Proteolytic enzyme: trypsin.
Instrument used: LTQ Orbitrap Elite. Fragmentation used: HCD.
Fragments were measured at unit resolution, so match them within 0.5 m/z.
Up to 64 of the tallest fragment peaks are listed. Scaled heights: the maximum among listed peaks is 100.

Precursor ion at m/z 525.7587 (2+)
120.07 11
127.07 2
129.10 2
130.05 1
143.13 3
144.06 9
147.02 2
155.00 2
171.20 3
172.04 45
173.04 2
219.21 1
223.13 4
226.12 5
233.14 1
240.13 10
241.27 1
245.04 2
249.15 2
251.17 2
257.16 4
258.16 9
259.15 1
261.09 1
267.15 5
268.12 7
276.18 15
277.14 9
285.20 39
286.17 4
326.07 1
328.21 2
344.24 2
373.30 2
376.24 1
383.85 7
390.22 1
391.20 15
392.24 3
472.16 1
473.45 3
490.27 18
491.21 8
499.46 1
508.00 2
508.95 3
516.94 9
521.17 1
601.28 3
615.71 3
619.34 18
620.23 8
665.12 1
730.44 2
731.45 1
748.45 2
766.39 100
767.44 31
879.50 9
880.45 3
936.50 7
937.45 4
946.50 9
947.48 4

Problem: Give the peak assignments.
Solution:
m/z 147.02: y1 +K
m/z 276.18: y2 +E
m/z 391.20: y3 +D
m/z 490.27: y4 +V
m/z 619.34: y5 +E
m/z 766.39: y6 +F
m/z 383.85: y6^2+
m/z 879.50: y7 +I
m/z 936.50: y8 +G
m/z 172.04: b2 +NG
m/z 285.20: b3 +I
m/z 129.10: y1-18
m/z 258.16: y2-18
m/z 601.28: y5-18
m/z 267.15: b3-18
m/z 268.12: b3-17
m/z 144.06: a2
m/z 257.16: a3
m/z 516.94: p-18^2+
m/z 120.07: imm. F
m/z 392.24: y3 M+1
m/z 620.23: y5 M+1
m/z 767.44: y6 M+1
m/z 880.45: y7 M+1
m/z 937.45: y8 M+1

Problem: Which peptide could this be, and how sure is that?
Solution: NGIFEVDEK (high)

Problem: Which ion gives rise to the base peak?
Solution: You are looking at y6 at m/z 766.39, which corresponds to the last 6 residues (FEVDEK), charge 1+.

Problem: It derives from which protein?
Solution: 3-isopropylmalate dehydratase large subunit (leuC, B8I4G0, Ruminiclostridium cellulolyticum), residues 225 to 233.